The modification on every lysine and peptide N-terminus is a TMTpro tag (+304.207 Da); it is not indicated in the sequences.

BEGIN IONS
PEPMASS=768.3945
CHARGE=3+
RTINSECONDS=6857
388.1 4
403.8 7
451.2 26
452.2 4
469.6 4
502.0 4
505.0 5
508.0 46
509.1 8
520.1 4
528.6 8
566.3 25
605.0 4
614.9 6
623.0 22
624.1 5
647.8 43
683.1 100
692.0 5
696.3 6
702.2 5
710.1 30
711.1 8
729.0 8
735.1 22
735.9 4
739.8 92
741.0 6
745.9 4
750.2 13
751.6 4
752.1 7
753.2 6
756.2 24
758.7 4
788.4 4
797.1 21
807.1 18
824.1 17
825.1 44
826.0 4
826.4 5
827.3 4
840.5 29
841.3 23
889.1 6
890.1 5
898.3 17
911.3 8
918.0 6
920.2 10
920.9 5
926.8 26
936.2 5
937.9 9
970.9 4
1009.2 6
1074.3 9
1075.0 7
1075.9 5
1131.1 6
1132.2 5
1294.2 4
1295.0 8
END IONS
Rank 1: SM(ox)ITASYGYALDSDGK
Posterior probability: 0.99
Other possibilities: none in contention
PTMs: oxidation on M2
Molecular formula: C88[13C]14H161N19[15N]4O34S
Calculated mass: 2302.1648 Da
Share of listed intensity explained: 74%
Bond coverage: 11 of 15
Neutral mass: 2302.162 Da
Peak identities:
| m/z | ion |
|---|---|
| 451.2 | y1 |
| 452.2 | y1 M+1 |
| 469.6 | y6++ |
| 505.0 | y7++ |
| 508.0 | y2 |
| 509.1 | y2 M+1 |
| 566.3 | b8++ |
| 605.0 | y3-H2O |
| 623.0 | y3 |
| 647.8 | b9++ |
| 683.1 | b10++ |
| 692.0 | y4-H2O |
| 710.1 | y4 |
| 711.1 | y4 M+1 |
| 735.1 | b4-H2O |
| 735.9 | b4-H2O M+1 |
| 739.8 | b11++ |
| 797.1 | b12++ |
| 807.1 | y5-H2O |
| 824.1 | b5 |
| 825.1 | y5 |
| 826.0 | y5 M+1 |
| 840.5 | b13++ |
| 898.3 | b14++ |
| 911.3 | b6 |
| 920.2 | y6-H2O |
| 926.8 | b15++ |
| 1009.2 | y7 |
| 1074.3 | b7 |
| 1294.2 | b9 |

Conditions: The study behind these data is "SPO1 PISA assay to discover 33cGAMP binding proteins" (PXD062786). The sample derives from Bacillus phage SPO1. Experimental condition: material: phage-infected cell lysate; extract: soluble protein after heat treatment (PISA); multiplexed conditions: buffer control, 3′3′-cGAMP 200 µM, 3′3′-cGG 200 µM; heat gradient 48–58 °C. Proteolysis was carried out with trypsin. MS/MS on Orbitrap Eclipse, fragmentation by CID. Fragments were measured at unit resolution, so match them within 0.5 m/z.